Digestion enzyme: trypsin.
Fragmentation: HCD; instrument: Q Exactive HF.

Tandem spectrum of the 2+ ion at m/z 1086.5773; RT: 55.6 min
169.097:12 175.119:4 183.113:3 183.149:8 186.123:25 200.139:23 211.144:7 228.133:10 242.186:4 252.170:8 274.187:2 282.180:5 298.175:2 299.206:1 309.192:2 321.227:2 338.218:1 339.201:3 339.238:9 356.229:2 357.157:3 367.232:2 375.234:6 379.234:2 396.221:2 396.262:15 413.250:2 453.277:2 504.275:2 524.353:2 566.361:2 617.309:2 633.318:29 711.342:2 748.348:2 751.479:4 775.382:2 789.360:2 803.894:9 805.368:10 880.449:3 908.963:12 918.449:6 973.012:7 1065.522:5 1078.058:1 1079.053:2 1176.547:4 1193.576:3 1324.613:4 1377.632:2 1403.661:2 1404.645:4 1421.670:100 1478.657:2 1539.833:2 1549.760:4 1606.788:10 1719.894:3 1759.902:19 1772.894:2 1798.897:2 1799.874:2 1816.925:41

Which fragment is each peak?
y1 = 175.119, y2 = 274.187, y3 = 375.234, y4 = 504.275, y5 = 633.318, y6 = 748.348, y7 = 805.368, y8 = 918.449, y9 = 1065.522, y10 = 1193.576, y11 = 1324.613, y12 = 1421.670, y12^2 = 711.342, y13 = 1606.788, y13^2 = 803.894, y15 = 1816.925, y15^2 = 908.963, y16^2 = 973.012, b2 = 228.133, b3 = 356.229, b4 = 453.277, b5 = 566.361, b6 = 751.479, b13 = 1539.833, y10-NH3 = 1176.547, y12-H2O = 1403.661, y12-NH3 = 1404.645, y15-H2O = 1798.897, b3-H2O = 338.218, b3-NH3 = 339.201, a2 = 200.139, parent-NH3^2 = 1078.058, int(PI-CO) = 183.149, int(PI) = 211.144, int(LK) = 242.186, int(IK(+57.02)) = 299.206, int(LKP) = 339.238, int(PMQ) = 357.157, int(PIK(+57.02)) = 396.262, int(KPIK(+57.02)) = 524.353, int(PMQFL) = 617.309

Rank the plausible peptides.
NLKPIK(+57.02)PMQFLGDEETVR [90%]

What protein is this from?
Phosphoglycerate mutase 1 (PGAM1, P18669), residues 223 to 240.

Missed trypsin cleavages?
It has none.

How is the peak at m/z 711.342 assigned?
At m/z 711.342: y12^2, corresponding to the last 12 residues (PMQFLGDEETVR), charge 2+.